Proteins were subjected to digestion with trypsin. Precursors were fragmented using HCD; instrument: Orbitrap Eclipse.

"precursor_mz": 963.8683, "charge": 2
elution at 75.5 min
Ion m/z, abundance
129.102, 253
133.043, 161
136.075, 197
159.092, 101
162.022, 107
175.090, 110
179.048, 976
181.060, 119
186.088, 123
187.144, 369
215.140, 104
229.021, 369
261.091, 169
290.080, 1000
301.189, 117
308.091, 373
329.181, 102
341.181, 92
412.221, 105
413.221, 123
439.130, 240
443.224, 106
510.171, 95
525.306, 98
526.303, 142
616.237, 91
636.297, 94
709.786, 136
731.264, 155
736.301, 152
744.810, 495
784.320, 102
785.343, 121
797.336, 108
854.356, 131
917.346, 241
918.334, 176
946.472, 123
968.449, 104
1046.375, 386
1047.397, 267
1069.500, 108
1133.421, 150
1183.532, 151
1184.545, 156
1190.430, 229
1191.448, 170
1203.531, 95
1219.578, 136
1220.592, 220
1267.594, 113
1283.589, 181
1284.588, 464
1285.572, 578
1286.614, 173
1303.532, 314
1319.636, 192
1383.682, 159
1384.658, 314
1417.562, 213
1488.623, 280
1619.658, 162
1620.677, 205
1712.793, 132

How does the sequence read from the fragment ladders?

A neutral mass of 1925.722 Da follows from the precursor at m/z 963.8683 with charge 2+.

Starting from water plus a proton (19.018), the y series reads from the C-terminus:
y1 179.048: +160.030 = C(+57.02)
y2 308.091: +129.043 = E
y3 439.130: +131.039 = M
y4 510.171: +71.041 = A
Step from the final y ion to the whole peptide (MH+): 1416.56 = an unread stretch

Reading the b ions from the N-terminus, with a proton (1.007) as the start:
b(n) 341.181: +340.174 = an unread stretch
b(n) 616.237: +275.056 = a gap, perhaps C(+57.02) + D
b(n) 731.264: +115.027 = D
b(n) 917.346: +186.082 = W
b(n) 1046.375: +129.029 = E
b(n) 1133.421: +87.046 = S
b(n) 1190.430: +57.009 = G
b(n) 1303.532: +113.102 = L/I
b(n) 1417.562: +114.030 = N
b(n) 1619.658: +202.096 = a gap, perhaps A + M, or T + T
Interval from the last b ion to the full peptide (MH+ less H2O): 289.06 = a gap, perhaps C(+57.02) + E

What the steps support is <340.174><275.056>DWESGLNAMEC(+57.02); they leave the rest open. L stands for leucine or isoleucine, which have the same mass.

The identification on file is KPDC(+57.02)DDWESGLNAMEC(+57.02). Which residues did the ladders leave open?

- KPD: calculated 340.175, observed 340.174
- C(+57.02)D: calculated 275.058, observed 275.056
The whole peptide comes to 1925.723 Da, against 1925.722 measured.

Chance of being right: 0.99
Fragment matches: 179.048 y(1)+, 308.091 y(2)+, 439.130 y(3)+, 510.171 y(4)+, 341.181 b(3)+, 616.237 b(5)+, 731.264 b(6)+, 917.346 b(7)+, 1046.375 b(8)+, 1133.421 b(9)+, 1190.430 b(10)+, 1303.532 b(11)+, 1417.562 b(12)+, 1488.623 b(13)+, 744.810 b(13)++, 1619.658 b(14)+, 290.080 y(2)-H2O+, 736.301 b(13)-NH3++, 186.088 int NA, 261.091 int ME, 133.043 immonium C(cam), 159.092 immonium W